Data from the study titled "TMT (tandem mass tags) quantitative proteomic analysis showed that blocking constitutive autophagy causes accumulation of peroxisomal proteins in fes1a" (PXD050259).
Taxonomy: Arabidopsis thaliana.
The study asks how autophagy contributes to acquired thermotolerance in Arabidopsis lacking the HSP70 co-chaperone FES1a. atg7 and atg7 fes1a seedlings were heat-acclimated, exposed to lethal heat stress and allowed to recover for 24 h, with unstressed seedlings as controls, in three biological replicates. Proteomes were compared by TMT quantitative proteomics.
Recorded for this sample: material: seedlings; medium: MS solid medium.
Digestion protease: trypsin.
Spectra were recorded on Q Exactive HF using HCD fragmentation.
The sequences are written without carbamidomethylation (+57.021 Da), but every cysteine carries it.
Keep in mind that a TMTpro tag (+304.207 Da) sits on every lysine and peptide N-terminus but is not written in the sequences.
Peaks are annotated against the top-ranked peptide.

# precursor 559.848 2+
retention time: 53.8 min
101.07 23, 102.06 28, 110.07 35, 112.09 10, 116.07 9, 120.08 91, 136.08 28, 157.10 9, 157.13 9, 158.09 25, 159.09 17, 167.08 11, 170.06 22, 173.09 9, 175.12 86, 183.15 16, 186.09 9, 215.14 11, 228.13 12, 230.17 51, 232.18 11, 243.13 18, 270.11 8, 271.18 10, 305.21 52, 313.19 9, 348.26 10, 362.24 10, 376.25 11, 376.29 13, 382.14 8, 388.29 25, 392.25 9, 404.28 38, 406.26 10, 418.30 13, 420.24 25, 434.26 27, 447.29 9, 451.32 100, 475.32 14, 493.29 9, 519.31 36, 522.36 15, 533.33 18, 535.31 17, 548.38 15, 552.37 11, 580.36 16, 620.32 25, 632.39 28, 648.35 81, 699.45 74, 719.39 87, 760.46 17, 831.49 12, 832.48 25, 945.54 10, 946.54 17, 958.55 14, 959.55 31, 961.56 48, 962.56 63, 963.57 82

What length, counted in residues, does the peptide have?
7 amino acid residues.

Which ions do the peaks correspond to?
101.07	imm(Q)
112.09	imm(R-NH3)
158.09	y(1)-NH3
175.12	y(1)
271.18	y(2)-NH3
305.21	tag ion
392.25	a(1)
420.24	b(1)
519.31	b(2)
632.39	b(3)
699.45	y(6)
760.46	b(4)
831.49	b(5)

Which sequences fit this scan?
1. DVIQALR: confident

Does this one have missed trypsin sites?
Missed cleavages: none.